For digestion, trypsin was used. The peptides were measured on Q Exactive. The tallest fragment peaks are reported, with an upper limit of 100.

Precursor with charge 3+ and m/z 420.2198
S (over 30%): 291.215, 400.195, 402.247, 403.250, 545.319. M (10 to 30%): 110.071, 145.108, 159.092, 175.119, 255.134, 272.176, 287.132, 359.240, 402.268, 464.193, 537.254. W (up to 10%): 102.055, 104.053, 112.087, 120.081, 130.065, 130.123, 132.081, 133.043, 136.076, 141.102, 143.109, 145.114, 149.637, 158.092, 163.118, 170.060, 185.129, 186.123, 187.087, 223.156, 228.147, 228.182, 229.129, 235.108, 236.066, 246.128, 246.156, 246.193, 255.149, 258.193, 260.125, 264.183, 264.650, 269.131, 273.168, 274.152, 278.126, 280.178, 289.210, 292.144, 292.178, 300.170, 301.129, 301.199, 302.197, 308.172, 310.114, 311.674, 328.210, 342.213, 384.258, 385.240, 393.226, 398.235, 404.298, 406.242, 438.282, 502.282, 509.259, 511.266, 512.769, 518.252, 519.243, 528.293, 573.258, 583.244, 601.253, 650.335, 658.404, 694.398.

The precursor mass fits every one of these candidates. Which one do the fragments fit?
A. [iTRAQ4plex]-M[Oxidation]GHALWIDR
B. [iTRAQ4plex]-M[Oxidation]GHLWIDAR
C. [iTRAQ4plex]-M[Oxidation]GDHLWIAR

C

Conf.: high
What each peak is: y1 = 175.119, y2 = 246.156, y3 = 359.240, y4 = 545.319, y5 = 658.404, y6^2 = 398.235, b1 = 292.144, b3 = 464.193, b4 = 601.253, b4^2 = 301.129, y1-NH3 = 158.092, y2-H2O = 228.147, y2-NH3 = 229.129, y3-NH3 = 342.213, y4-NH3 = 528.293, y4-NH3^2 = 264.650, b3-CH4SO = 400.195, b4-CH4SO = 537.254, b4-H2O = 583.244, b5-CH4SO = 650.335, a4 = 573.258, internal GDH = 310.114, immonium M = 104.053, immonium H = 110.071, immonium R-NH3 = 112.087, immonium W = 159.092, whole tag = 145.108